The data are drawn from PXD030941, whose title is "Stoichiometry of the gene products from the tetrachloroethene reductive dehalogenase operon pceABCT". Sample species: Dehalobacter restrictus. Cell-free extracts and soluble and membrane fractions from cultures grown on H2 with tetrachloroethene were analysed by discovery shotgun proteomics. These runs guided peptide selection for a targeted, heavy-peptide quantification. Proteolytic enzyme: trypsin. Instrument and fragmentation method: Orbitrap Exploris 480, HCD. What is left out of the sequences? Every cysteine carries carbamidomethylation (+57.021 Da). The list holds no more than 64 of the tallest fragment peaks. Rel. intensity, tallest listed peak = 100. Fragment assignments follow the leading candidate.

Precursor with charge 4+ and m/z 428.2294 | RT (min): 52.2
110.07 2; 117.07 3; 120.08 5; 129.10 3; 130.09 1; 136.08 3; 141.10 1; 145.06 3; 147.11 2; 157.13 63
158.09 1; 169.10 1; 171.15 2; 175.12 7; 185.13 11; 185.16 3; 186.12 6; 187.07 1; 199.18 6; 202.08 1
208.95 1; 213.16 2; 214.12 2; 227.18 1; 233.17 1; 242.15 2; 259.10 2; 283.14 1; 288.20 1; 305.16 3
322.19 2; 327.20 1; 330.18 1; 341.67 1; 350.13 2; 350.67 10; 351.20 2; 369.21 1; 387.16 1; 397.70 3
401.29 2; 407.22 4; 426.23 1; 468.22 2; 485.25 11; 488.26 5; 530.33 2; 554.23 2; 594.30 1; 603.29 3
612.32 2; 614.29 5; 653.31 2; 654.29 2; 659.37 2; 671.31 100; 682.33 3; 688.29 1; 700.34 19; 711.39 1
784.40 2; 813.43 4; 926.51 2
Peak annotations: 110.07 Imm-H, 158.09 y1-NH3, 175.12 y1, 387.16 b3, 468.22 b4-H2O, 612.32 y5, 688.29 b6, 711.39 y6
Ranked matches:
1. RDDVDSLVVVTAQHR (good)
Monoisotopic mass: 1708.8856 Da; Share of listed intensity explained: 5%; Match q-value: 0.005; Protein's organism: Dehalobacter restrictus